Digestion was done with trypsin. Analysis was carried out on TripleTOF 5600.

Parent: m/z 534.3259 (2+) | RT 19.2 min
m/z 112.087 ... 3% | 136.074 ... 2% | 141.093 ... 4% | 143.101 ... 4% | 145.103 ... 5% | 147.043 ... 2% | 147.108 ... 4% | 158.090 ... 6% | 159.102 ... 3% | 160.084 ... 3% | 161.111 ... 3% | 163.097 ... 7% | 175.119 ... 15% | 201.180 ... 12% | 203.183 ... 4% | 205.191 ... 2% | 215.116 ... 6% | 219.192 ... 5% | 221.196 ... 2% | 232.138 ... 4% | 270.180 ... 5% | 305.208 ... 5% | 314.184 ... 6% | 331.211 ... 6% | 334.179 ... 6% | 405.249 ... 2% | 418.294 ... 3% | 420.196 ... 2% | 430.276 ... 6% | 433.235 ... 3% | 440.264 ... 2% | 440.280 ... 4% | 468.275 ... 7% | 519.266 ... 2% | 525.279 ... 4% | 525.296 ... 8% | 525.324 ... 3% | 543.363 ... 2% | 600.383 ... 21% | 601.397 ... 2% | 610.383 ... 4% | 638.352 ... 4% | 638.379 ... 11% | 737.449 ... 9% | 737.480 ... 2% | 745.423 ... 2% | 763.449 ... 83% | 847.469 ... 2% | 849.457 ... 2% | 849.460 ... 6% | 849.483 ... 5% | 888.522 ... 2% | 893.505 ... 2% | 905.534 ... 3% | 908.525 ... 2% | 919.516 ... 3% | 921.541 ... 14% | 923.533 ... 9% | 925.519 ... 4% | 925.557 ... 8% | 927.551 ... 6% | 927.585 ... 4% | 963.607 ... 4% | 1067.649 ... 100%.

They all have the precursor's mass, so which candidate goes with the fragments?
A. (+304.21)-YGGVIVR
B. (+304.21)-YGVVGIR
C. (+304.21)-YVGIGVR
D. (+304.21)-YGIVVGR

Option D, (+304.21)-YGIVVGR. Totals of matched b and y ions: 5 for A, 5 for B, 5 for C and 10 for D.

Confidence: firm
What each peak is:
imm R-NH3	112.09
imm Y	136.07
y1-NH3	158.09
y1	175.12
y2-NH3	215.12
y2	232.14
int GIV	270.18
y3-NH3	314.18
y3	331.21
y4	430.28
a1	440.28
b1	468.28
b2	525.30
p-H2O(2+)	525.32
y5	543.36
y6	600.38
a3	610.38
b3	638.38
b4	737.45
p	1067.65